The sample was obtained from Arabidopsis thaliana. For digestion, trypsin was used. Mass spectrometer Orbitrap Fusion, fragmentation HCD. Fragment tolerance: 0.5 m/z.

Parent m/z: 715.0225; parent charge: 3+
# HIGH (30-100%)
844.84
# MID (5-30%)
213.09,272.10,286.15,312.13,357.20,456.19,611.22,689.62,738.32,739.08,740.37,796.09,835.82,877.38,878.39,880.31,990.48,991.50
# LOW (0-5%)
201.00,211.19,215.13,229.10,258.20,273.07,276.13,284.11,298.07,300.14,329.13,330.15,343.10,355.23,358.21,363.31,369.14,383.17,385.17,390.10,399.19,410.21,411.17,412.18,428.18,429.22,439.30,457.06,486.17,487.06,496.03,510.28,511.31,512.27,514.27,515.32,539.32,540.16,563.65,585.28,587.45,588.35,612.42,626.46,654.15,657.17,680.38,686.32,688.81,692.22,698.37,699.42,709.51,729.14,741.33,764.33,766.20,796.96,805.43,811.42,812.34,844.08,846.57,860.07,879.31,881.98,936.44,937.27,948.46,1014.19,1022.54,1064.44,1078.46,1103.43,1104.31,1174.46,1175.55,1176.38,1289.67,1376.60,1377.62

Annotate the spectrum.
[(272.10, "b3+"), (357.20, "a4+"), (363.31, "y3+"), (385.17, "b4+"), (456.19, "b5+"), (457.06, "b5+ M+1"), (510.28, "y4+"), (611.22, "y5+"), (738.32, "y13++"), (740.37, "y6+"), (741.33, "y6+ M+1"), (844.84, "y15++"), (877.38, "y7+"), (878.39, "y7+ M+1"), (880.31, "y16++"), (936.44, "y17++"), (990.48, "y8+"), (991.50, "y8+ M+1"), (1289.67, "y11+"), (1376.60, "y12+")]

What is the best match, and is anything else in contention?
VGDLAPDVSDALLHETFSEK
Probability correct: 99%

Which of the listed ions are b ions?
b3, b4 and b5.

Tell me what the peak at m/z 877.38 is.
The signal at m/z 877.38 is annotated y7+: the last 7 residues (HETFSEK), charge 1+.

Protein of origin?
Polyadenylate-binding protein RBP47C' (RBP47C', Q9SX80), residues 203 to 222; number of other genes with the same peptide: 3.

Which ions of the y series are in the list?
y3, y4, y5, y6, y7, y8, y11, y12, y13, y15, y16 and y17.